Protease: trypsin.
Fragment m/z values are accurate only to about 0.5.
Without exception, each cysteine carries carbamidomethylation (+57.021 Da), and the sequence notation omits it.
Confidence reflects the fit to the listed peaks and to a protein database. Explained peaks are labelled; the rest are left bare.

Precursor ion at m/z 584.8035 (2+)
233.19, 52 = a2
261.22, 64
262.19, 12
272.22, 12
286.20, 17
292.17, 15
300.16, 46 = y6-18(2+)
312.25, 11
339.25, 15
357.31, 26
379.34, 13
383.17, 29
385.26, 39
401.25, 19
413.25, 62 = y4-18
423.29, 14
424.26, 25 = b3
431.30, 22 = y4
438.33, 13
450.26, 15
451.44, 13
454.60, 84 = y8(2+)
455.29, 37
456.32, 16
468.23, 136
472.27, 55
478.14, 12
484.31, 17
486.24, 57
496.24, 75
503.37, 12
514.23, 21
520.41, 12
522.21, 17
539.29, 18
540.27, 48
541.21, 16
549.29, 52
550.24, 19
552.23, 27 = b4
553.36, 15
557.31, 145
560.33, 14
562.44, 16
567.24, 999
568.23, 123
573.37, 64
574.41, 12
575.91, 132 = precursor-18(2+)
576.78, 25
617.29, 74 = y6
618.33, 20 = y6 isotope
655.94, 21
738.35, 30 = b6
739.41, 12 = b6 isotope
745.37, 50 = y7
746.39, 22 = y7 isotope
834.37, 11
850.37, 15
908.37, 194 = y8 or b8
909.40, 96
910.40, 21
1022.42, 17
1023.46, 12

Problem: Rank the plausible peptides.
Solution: FLYQGEGLNK, probability 99%